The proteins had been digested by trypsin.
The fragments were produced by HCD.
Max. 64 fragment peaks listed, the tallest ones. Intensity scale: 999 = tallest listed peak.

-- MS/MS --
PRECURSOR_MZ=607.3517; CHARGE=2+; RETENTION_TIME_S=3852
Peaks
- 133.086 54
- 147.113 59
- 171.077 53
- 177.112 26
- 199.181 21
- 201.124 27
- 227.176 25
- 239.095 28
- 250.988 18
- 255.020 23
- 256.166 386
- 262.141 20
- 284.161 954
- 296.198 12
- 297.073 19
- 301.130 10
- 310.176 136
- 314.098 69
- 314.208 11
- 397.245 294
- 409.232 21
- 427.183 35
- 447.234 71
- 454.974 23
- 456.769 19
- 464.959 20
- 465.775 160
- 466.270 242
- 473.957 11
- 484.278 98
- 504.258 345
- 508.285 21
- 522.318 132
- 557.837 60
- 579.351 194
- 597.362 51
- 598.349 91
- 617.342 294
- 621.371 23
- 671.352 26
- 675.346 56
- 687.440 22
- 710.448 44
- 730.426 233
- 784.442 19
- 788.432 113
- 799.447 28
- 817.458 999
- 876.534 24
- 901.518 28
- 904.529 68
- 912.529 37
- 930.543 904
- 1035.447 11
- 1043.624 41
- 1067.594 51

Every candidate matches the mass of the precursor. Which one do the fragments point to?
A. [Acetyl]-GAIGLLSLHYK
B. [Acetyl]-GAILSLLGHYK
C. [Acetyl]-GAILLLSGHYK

Candidate B, [Acetyl]-GAILSLLGHYK. Matched b and y ions: 12 for A, 21 for B and 17 for C.

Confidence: secure, 99%
Assignments:
147.11,y1
171.08,b2
199.18,int. IL-28
201.12,int. LS
227.18,int. IL
256.17,a3
284.16,b3
296.20,int. ILS-18
301.13,int. HY
310.18,y2
314.21,int. ILS
397.25,b4
409.23,y7(2+)
447.23,y3
456.77,y8-18(2+)
465.78,y8(2+)
466.27,b5-18
484.28,b5
504.26,y4
522.32,y9(2+)
557.84,y10(2+)
579.35,b6-18
597.36,b6
598.35,prec-18(2+)
617.34,y5
710.45,b7
730.43,y6
799.45,y7-18
817.46,y7
876.53,a9
904.53,b9
912.53,y8-18
930.54,y8
1043.62,y9
1067.59,b10